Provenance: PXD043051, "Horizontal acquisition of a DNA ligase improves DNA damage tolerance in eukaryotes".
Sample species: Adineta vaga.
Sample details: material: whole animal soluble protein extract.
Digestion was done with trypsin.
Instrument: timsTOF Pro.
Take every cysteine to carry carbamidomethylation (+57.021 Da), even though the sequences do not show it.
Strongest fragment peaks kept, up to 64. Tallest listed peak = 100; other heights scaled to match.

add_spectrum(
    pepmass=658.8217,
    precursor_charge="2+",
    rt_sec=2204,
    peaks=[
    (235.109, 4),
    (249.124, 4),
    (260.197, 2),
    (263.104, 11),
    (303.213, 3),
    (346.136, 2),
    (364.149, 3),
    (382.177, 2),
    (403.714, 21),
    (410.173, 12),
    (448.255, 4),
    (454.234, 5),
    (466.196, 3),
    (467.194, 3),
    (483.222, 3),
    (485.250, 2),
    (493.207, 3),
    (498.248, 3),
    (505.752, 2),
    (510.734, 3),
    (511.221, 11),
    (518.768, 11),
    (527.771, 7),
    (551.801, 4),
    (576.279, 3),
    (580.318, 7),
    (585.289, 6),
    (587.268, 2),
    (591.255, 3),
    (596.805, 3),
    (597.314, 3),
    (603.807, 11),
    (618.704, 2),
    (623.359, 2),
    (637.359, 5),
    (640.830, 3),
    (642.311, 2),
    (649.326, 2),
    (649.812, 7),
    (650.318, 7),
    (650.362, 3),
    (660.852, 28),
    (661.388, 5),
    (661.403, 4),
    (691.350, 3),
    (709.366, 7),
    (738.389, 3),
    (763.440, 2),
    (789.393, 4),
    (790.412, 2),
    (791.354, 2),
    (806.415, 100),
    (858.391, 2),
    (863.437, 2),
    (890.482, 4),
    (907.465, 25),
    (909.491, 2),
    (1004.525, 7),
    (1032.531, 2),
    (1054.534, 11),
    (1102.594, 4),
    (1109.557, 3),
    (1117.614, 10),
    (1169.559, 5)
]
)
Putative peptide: FDFTPENYKR
Confidence: 0.99
Theoretical neutral mass: 1315.6197 Da | Explained intensity: 65% | Cleavages seen: 7 of 9 | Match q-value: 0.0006 | Neutral mass: 1315.629 Da
Peak annotations: 303.213 = y2 | 580.318 = y4 | 709.366 = y5 | 806.415 = y6 | 403.714 = y6(2+) | 907.465 = y7 | 454.234 = y7(2+) | 1054.534 = y8 | 527.771 = y8(2+) | 1169.559 = y9 | 585.289 = y9(2+) | 263.104 = b2 | 410.173 = b3 | 511.221 = b4 | 691.350 = y5-H2O | 789.393 = y6-NH3 | 518.768 = y8-H2O(2+) | 576.279 = y9-H2O(2+) | 493.207 = b4-H2O | 235.109 = a2 | 382.177 = a3 | 483.222 = a4 | 649.812 = precursor-H2O(2+) | 249.124 = int FT | 364.149 = int DFT | 650.318 = precursor-H2O(2+)+i